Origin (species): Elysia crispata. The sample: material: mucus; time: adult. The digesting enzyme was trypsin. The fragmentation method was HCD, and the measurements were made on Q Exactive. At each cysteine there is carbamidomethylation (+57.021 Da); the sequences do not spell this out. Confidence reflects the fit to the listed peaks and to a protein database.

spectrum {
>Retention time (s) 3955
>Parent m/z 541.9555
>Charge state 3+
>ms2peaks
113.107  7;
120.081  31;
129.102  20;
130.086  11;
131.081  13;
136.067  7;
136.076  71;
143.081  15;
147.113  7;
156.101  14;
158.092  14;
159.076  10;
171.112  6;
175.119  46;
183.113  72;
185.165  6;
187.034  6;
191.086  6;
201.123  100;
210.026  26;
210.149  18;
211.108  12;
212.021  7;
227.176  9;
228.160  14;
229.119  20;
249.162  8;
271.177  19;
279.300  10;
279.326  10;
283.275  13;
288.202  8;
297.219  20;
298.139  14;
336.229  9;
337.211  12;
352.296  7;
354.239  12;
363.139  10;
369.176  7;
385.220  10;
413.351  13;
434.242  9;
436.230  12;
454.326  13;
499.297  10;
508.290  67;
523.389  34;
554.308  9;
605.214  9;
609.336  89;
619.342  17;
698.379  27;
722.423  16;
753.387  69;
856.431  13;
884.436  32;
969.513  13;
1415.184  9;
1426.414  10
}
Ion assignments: {"175.119": "y1+ +R", "288.202": "y2+ +L", "508.290": "y4+ +GY", "609.336": "y5+ +T", "722.423": "y6+ +L", "619.342": "y10++", "698.379": "y12++ +SA", "229.119": "b2+ +EV", "158.092": "y1-NH3+", "271.177": "y2-NH3+", "434.242": "y3-NH3+", "211.108": "b2-H2O+", "298.139": "b3-H2O+", "369.176": "b4-H2O+", "753.387": "b7-H2O+", "884.436": "b8-H2O+", "201.123": "a2+", "131.081": "int. SA-CO", "159.076": "int. SA", "385.220": "int. LRD", "136.076": "immonium Y"}
Sequence: EVSALRDMLTGYLR
Assignment confidence: confident
Alternative assignments: none close
Modified residues: none | Chemical formula: C70H118N20O22S | Error: -0.2 ppm | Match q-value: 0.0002 | From protein: Uncharacterized protein (RRG08_017887, A0AAE0XQD7) | Protein's organism: Elysia crispata | Measured neutral mass: 1622.845 Da | Residues whose order the peaks leave open: E1-V2, S3-A4, L5-M8, G11-Y12